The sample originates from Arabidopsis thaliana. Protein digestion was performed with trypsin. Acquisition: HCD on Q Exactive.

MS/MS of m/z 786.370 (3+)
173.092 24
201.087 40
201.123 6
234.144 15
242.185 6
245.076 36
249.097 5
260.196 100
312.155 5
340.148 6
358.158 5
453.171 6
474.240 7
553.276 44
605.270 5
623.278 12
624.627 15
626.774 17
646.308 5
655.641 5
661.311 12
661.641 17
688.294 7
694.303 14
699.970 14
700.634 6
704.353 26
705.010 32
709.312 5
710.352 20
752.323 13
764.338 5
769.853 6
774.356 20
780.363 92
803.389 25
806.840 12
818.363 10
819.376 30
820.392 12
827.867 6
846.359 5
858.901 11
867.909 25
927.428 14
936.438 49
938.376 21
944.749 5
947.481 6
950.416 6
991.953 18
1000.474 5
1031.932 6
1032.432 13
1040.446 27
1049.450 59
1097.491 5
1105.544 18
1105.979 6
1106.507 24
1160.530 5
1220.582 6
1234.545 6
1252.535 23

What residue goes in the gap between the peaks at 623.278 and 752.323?
Gap 129.045: glutamate (E), residue mass 129.043.

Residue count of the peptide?
22 amino acid residues.

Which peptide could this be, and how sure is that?
EDIQHEADKAN(+0.98)GTKDGNTGDIK, 99%

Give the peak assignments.
260.196 (y2); 704.353 (y7); 819.376 (y8); 947.481 (y9); 474.240 (y9++); 1105.544 (y11); 553.276 (y11++); 1220.582 (y12); 646.308 (y13++); 710.352 (y14++); 803.389 (y16++); 867.909 (y17++); 936.438 (y18++); 1000.474 (y19++); 705.010 (y20+++); 245.076 (b2); 358.158 (b3); 623.278 (b5); 752.323 (b6); 938.376 (b8); 1252.535 (b11); 626.774 (b11++); 769.853 (b14++); 991.953 (b19++); 1049.450 (b20++); 1105.979 (b21++); 242.185 (y2-H2O); 858.901 (y17-H2O++); 927.428 (y18-H2O++); 340.148 (b3-H2O); 605.270 (b5-H2O); 1234.545 (b11-H2O); 818.363 (b15-H2O++); 1040.446 (b20-H2O++); 1097.491 (b21-NH3++); 780.363 (precursor-H2O+++); 173.092 (internal EA-CO); 201.087 (internal EA); 453.171 (internal HEAD)